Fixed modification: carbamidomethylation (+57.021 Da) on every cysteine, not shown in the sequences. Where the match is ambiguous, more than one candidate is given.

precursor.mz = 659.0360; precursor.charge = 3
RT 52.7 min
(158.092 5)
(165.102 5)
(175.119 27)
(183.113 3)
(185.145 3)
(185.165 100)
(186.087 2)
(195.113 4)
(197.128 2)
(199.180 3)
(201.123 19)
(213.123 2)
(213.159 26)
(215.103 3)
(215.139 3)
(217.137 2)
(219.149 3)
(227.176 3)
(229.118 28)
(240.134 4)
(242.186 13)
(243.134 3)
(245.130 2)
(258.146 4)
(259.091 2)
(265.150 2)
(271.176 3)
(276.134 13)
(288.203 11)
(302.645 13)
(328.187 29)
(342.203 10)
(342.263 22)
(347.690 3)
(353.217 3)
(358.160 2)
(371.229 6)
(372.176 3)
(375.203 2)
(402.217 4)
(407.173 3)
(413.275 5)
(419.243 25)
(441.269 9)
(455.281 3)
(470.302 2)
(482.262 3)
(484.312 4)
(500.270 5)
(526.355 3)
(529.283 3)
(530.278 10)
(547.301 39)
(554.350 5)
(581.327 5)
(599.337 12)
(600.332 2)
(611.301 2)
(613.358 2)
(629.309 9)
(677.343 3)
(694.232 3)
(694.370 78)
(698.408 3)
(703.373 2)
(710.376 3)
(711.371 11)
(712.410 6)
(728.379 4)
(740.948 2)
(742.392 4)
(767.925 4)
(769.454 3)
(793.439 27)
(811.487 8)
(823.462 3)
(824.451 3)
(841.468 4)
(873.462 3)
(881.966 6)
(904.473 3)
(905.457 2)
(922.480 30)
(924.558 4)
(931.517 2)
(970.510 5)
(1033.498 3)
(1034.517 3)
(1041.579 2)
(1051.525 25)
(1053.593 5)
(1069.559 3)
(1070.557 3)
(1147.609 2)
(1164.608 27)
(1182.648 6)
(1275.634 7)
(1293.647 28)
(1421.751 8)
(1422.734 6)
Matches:
1. LVDLLKELEEVFQMLR (prob. 0.99)
Modifications: none; Calculated mass: 1974.0860 Da; Precursor mass error: +0.1 ppm; Bond coverage: 15 of 15; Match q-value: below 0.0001; Observed mass: 1974.086 Da; Stretches of unproven order: none
Peak assignments:
  185.17 a2
  694.37 y5
  547.30 y4
  922.48 y7
  328.19 b3
  229.12 internal DL
  1293.65 y10
  175.12 y1
  793.44 y6
  1164.61 y9
  213.16 b2
  419.24 y3
  1051.53 y8
  201.12 internal DL-CO
  242.19 internal LK
  276.13 internal FQ
  711.37 y11++
  288.20 y2
  530.28 y4-NH3
  342.20 internal DLL
  441.27 b4
  1421.75 y11
  811.49 b7
  1275.63 y10-H2O
  371.23 internal LKE
  1182.65 b10
  881.97 y14++
  413.28 a4
  158.09 y1-NH3
  554.35 b5
  500.27 internal KELE
  484.31 internal LLKE
  240.13 internal KE-H2O
  402.22 y3-NH3
  258.15 internal KE
  767.93 y12++
  271.18 y2-NH3
  407.17 internal FQM
  526.36 a5
  1033.50 y8-H2O
  215.14 internal EL-CO
  353.22 internal LKE-H2O
  904.47 y7-H2O
  199.18 internal LL-CO
  677.34 y5-NH3
  215.10 internal VD
  227.18 internal LL
  824.45 y13++
  873.46 y14-NH3++
  347.69 y5++
  372.18 internal ELE
  243.13 internal EL
  375.20 internal VFQ
  217.14 internal ML-CO
  259.09 internal EE
  245.13 internal ML
  358.16 internal EEV
  905.46 y7-NH3
  931.52 y15++

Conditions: The biological material was derived from Echinococcus multilocularis. Recorded for this sample: material: metacestode vesicle tissue; method: nanoLC C18, Q Exactive, data-dependent label-free. Protein cleavage by trypsin. Acquired with HCD fragmentation.